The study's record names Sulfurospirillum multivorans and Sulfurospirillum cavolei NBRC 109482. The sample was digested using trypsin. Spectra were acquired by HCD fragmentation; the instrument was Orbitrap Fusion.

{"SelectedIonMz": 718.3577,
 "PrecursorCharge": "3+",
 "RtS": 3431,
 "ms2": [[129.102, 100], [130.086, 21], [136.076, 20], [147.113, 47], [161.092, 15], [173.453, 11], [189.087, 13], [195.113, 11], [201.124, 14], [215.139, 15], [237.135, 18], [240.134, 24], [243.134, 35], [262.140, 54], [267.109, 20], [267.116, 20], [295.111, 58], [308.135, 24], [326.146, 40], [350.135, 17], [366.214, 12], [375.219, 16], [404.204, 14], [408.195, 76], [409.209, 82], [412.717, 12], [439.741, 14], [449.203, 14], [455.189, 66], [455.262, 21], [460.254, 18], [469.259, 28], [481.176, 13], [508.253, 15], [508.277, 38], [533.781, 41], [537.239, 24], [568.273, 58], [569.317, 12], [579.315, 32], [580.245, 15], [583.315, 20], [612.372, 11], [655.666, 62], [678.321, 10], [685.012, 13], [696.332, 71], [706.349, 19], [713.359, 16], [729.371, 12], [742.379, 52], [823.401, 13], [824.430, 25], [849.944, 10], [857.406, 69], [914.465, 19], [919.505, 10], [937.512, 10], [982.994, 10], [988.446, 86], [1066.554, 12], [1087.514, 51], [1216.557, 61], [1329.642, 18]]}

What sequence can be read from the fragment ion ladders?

Charge 3+ and m/z 718.3577 put the neutral mass of the precursor at 2152.051 Da.

y series, read from the C-terminus, beginning at water plus a proton (19.018):
y1 147.113: +128.095 = K
y2 262.140: +115.027 = D
y3 409.209: +147.069 = F
y4 508.277: +99.068 = V
y5 579.315: +71.038 = A
y6 742.379: +163.064 = Y
y7 857.406: +115.027 = D
y8 988.446: +131.040 = M
y9 1087.514: +99.068 = V
y10 1216.557: +129.043 = E
y11 1329.642: +113.085 = L/I
The last y ion falls 823.42 short of MH+, which corresponds to residues not identified by this step

b series, reading in from the N-terminus, initial value a proton (1.007):
b2 189.087: +188.080 = maybe G + M, or S + T; order not shown
b3 326.146: +137.059 = H
b4 455.189: +129.043 = E
b5 568.273: +113.084 = L/I
b6 696.332: +128.059 = Q
b7 824.430: +128.098 = K
b8 937.512: +113.082 = L/I
b9 1066.554: +129.042 = E

These singly charged ions give only part of the sequence: [188.080]HELQKLEVMDYAVFDK. L = Leu or Ile.

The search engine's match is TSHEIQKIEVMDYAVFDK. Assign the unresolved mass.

188.080: TS, 188.080 by calculation
The whole peptide comes to 2152.051 Da, against 2152.051 measured.

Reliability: confident
Interpreted peaks:
  147.113 y1
  262.140 y2
  409.209 y3
  508.277 y4
  579.315 y5
  742.379 y6
  857.406 y7
  988.446 y8
  1087.514 y9
  1216.557 y10
  1329.642 y11
  729.371 y12++
  849.944 y14++
  914.465 y15++
  982.994 y16++
  655.666 y16+++
  189.087 b2
  326.146 b3
  455.189 b4
  568.273 b5
  696.332 b6
  824.430 b7
  412.717 b7++
  937.512 b8
  469.259 b8++
  1066.554 b9
  533.781 b9++
  583.315 b10++
  706.349 b12++
  823.401 b14++
  129.102 y1-H2O
  130.086 y1-NH3
  308.135 b3-H2O
  678.321 b6-H2O
  404.204 b7-NH3++
  919.505 b8-H2O
  460.254 b8-H2O++
  161.092 a2
  215.139 int(EI-CO)
  243.134 int(EI)
  267.109 int(HE)
  350.135 int(DYA)
  449.203 int(DYAV)
  481.176 int(MDYA)
  508.253 int(HEIQ)
  136.076 imm Y